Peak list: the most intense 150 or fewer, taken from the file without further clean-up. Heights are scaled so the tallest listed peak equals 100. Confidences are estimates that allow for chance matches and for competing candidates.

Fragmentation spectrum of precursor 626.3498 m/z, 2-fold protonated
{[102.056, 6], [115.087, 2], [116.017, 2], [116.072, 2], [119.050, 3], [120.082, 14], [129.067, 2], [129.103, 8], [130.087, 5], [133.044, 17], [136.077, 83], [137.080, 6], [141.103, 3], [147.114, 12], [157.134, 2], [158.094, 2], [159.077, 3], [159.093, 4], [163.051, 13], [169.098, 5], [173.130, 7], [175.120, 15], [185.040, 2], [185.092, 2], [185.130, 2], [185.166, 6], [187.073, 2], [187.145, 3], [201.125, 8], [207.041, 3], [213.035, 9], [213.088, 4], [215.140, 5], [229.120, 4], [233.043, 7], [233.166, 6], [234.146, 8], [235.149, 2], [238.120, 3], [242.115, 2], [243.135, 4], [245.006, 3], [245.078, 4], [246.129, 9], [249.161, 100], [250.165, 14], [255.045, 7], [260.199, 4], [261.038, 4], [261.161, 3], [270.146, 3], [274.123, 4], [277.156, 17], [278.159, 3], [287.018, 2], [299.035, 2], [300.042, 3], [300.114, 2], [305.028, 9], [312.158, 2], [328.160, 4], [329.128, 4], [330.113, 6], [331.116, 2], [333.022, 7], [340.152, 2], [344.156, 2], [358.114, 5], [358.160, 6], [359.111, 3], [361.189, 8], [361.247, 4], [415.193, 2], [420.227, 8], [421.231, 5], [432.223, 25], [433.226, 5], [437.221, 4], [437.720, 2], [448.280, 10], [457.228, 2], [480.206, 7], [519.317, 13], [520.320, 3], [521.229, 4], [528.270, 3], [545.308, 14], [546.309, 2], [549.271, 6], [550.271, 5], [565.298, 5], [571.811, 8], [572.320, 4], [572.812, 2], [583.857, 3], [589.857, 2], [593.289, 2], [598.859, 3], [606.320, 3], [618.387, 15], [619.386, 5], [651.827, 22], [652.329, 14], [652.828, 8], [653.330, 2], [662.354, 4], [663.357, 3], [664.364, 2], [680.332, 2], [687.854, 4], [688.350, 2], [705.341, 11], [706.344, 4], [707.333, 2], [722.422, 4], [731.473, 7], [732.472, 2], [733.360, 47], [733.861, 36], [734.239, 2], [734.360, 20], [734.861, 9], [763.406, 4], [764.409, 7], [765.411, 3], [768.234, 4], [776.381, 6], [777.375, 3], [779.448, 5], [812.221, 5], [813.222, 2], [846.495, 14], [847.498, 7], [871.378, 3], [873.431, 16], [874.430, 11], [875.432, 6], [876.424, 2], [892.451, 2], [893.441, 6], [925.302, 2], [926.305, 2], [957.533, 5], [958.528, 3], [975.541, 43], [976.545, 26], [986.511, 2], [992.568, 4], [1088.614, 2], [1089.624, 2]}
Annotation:
  147.114 y1
  260.199 y2
  361.247 y3
  448.280 y4
  519.317 y5
  618.387 y6
  731.473 y7
  846.495 y8
  975.541 y9
  277.156 b2
  521.229 b4
  129.103 y1-H2O
  130.087 y1-NH3
  957.533 y9-H2O
  249.161 a2
  159.077 AS internal
  187.145 TL-CO internal
  201.125 DI-CO internal
  215.140 TL internal
  229.120 DI internal
  243.135 IQ(deam) internal
  245.078 Q(deam)D internal
  358.160 IQ(deam)D internal
  136.077 imm Y
  137.080 imm Y isotope
  250.165 a2 isotope
  278.159 b2 isotope
  520.320 y5 isotope
  619.386 y6 isotope
  732.472 y7 isotope
  847.498 y8 isotope
  976.545 y9 isotope
Top hit: YIQ(deam)DIVASTLK (very strong)
PTMs: deamidation on Q3; Formula: C57H94N12O19; Theoretical neutral mass: 1250.6758 Da; Precursor error: +7.4 ppm; Bonds covered: 9 of 10; Neutral mass: 1250.685 Da; Order taken from the database: Y1-I2

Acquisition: Sample organism: Homo sapiens. Experimental condition: method: Q Exactive, LC-MS/MS. Protein digestion was performed with trypsin. Precursors were fragmented using HCD.